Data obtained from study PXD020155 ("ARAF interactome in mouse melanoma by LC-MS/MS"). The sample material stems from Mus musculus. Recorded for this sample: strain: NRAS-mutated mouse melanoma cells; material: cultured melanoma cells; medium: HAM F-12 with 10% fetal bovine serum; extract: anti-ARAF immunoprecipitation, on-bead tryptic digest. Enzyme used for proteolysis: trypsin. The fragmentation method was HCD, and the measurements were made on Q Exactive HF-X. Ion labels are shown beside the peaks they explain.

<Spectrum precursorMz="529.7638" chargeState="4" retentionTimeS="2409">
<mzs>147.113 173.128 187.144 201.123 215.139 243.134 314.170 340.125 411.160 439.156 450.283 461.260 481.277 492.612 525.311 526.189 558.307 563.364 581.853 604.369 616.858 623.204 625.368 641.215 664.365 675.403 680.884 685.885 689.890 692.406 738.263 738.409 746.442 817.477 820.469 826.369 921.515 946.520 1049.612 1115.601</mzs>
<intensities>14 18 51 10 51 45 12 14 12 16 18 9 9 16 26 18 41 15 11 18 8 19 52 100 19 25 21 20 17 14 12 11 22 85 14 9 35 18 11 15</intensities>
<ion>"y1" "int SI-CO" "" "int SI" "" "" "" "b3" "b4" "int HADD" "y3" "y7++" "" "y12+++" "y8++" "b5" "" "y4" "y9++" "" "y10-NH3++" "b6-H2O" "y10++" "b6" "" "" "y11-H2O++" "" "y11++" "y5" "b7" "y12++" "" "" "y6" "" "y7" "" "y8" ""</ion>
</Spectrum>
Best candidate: DSHADDPESIKTQELFRK
Probability correct: 99%
Mods: none | Chemical formula: C90H142N26O33 | Mass error: +1.3 ppm | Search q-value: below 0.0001 | Source protein: Eukaryotic translation initiation factor 4 gamma 3 (Eif4g3, Q80XI3) | Protein positions: 735-752 | Organism: Mus musculus | Measured neutral mass: 2115.026 Da
Apparently also in the isolation window: LEAAATALATK, charge 2, m/z 530.31; its peaks: 243.134 is b2 | 314.170 is b3 | 604.369 is y6 | 675.403 is y7 | 746.442 is y8 | 817.477 is y9 | 946.520 is y10